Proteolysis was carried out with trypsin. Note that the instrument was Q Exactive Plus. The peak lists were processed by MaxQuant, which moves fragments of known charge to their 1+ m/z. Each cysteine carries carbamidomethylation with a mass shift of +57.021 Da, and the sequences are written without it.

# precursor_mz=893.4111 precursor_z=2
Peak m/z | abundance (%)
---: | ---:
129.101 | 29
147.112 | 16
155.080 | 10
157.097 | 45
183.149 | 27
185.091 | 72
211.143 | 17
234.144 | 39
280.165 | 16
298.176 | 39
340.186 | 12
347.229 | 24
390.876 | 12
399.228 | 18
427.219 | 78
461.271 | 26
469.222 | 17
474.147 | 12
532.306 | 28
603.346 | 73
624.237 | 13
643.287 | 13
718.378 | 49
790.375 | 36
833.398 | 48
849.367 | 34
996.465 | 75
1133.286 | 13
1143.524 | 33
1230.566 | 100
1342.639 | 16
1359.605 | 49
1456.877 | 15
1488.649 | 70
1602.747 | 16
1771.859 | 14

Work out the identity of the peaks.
{"147.11": "y1+", "234.14": "y2+", "347.23": "y3+", "718.38": "y7+", "833.40": "y8+", "996.47": "y9+", "1143.52": "y10+", "1230.57": "y11+", "1359.61": "y12+", "1488.65": "y13+", "185.09": "b2+", "298.18": "b3+", "427.22": "b4+", "643.29": "b6+", "129.10": "y1-H2O+", "280.17": "b3-H2O+", "157.10": "a2+", "183.15": "int PI-CO", "211.14": "int PI", "340.19": "int PIE"}

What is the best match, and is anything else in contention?
SPIEESFYDNAADLSK
P(correct): 0.99

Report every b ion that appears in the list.
b2, b3, b4 and b6.